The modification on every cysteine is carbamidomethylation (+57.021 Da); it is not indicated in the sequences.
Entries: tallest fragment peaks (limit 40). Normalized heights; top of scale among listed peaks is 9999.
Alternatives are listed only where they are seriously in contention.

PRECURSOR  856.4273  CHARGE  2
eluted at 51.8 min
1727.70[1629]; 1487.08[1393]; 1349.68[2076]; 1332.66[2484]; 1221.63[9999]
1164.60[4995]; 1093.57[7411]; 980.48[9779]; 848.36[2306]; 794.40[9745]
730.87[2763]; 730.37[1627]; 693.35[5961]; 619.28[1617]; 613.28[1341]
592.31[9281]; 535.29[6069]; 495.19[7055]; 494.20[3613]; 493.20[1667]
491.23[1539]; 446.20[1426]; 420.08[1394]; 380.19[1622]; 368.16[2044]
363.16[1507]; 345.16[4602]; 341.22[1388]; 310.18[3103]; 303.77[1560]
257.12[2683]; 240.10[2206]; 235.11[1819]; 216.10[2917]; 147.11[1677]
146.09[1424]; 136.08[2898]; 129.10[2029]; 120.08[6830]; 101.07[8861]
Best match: FSQQGALWTTGPGAYK [0.99]
Mods: none; Chemical formula: C79H114N20O23; Mass error: +2.0 ppm; Share of listed intensity explained: 79%; Bonds covered: 12 of 15; Neutral mass: 1710.840 Da; Residues the ladder does not order: F1-S2, P12-A14
Peak labels:
* 101.07 = imm Q
* 120.08 = imm F
* 129.10 = y1-H2O
* 136.08 = imm Y
* 147.11 = y1
* 216.10 = internal-SQ
* 235.11 = b2
* 257.12 = internal-QQ
* 310.18 = y2
* 345.16 = b3-H2O
* 363.16 = b3
* 446.20 = internal-WTTG
* 491.23 = b4
* 535.29 = y5
* 592.31 = y6
* 619.28 = b6
* 693.35 = y7
* 730.37 = y14-H2O++
* 730.87 = y14-NH3++
* 794.40 = y8
* 980.48 = y9
* 1093.57 = y10
* 1164.60 = y11
* 1221.63 = y12
* 1332.66 = y13-NH3
* 1349.68 = y13

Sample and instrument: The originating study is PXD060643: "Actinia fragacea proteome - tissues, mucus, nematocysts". Source species: Actinia fragacea. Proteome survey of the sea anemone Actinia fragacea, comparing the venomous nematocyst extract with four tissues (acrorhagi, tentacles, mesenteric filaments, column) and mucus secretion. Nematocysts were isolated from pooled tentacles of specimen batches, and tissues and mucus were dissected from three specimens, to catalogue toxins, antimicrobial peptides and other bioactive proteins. Sample conditions: material: nematocysts; extract: SDT buffer protein extract, trypsin digest. The proteins were cleaved with trypsin. MS instrument: Q Exactive HF.